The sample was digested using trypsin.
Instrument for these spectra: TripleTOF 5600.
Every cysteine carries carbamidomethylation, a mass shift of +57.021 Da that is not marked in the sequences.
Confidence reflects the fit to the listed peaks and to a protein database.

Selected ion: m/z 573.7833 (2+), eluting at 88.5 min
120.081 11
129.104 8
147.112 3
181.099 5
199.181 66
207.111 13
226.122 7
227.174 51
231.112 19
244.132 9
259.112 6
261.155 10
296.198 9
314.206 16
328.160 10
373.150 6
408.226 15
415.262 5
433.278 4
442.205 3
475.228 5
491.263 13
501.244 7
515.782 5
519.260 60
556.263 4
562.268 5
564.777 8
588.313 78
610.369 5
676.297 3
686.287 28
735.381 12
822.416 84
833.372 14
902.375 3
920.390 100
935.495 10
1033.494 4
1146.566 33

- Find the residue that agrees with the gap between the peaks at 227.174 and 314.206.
  gap=87.032; residue=serine (S); residue mass=87.032

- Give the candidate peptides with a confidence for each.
  * LLSFPT[+79.9663]FNK [near certain]

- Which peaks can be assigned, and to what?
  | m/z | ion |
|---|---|
| 920.39 | y7 |
| 822.42 | y7-H3PO4 |
| 588.31 | y5-H3PO4 |
| 199.18 | a2 |
| 227.17 | b2 |
| 686.29 | y5 |
| 314.21 | b3 |
| 408.23 | y3 |
| 833.37 | y6 |
| 491.26 | y4-H3PO4 |
| 735.38 | y6-H3PO4 |
| 120.08 | imm F |
| 261.16 | y2 |
| 935.50 | y8-H3PO4 |
| 296.20 | b3-H2O |
| 244.13 | y2-NH3 |
| 129.10 | y1-H2O |
| 564.78 | precursor-H2O++ |
| 1033.49 | y8 |
| 147.11 | y1 |
| 902.38 | y7-H2O |